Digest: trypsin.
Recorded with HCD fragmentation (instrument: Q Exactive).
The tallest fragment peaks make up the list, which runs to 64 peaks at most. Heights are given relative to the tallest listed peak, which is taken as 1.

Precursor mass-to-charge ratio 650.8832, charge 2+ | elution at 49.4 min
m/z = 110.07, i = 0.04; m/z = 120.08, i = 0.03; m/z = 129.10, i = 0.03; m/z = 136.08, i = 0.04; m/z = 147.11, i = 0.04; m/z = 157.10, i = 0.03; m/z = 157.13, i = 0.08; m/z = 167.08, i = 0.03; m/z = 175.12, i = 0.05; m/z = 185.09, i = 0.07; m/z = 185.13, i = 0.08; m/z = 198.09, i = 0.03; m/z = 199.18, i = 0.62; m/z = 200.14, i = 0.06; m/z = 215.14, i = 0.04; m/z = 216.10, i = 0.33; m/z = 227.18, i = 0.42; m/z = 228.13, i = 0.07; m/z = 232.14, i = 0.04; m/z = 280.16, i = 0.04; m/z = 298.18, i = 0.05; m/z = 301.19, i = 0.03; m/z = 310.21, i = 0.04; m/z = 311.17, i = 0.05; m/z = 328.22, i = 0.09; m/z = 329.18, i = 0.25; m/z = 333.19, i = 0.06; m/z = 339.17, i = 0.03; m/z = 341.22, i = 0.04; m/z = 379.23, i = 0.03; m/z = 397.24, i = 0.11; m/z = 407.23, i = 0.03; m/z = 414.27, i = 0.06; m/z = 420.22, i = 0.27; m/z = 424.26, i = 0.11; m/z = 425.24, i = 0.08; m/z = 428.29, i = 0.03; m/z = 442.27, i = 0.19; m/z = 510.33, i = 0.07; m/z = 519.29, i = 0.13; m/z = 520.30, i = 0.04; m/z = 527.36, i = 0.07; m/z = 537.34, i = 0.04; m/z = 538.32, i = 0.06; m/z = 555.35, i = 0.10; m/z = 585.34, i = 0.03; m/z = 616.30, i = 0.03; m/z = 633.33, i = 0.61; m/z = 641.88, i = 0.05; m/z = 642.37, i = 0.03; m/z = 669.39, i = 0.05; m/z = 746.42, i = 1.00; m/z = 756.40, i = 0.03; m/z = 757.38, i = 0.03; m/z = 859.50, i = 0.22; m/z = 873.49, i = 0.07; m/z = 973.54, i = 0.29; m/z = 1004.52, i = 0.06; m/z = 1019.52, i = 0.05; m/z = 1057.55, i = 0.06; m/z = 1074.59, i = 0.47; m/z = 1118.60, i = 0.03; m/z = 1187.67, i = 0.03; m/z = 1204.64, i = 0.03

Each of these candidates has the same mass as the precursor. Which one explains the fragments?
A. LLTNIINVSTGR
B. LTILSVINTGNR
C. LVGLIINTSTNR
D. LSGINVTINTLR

Best fit: A
Compare the matched b and y ions: 15 for A, 5 for B, 2 for C and 2 for D.

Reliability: confident, 99%
Labelled peaks: 175.12 [y1], 198.09 [internal TN-H2O], 199.18 [a2], 200.14 [internal NI-CO], 215.14 [internal LT], 216.10 [internal TN], 227.18 [b2], 228.13 [internal NI], 232.14 [y2], 310.21 [b3-H2O], 311.17 [internal LTN-H2O], 328.22 [b3], 329.18 [internal LTN], 333.19 [y3], 341.22 [internal NII], 414.27 [a4], 420.22 [y4], 424.26 [b4-H2O], 425.24 [b4-NH3], 442.27 [b4], 519.29 [y5], 527.36 [a5], 537.34 [b5-H2O], 538.32 [b5-NH3], 555.35 [b5], 585.34 [y11-H2O^2], 616.30 [y6-NH3], 633.33 [y6], 641.88 [precursor-H2O^2], 642.37 [precursor-NH3^2], 746.42 [y7], 859.50 [y8], 973.54 [y9], 1074.59 [y10], 1187.67 [y11]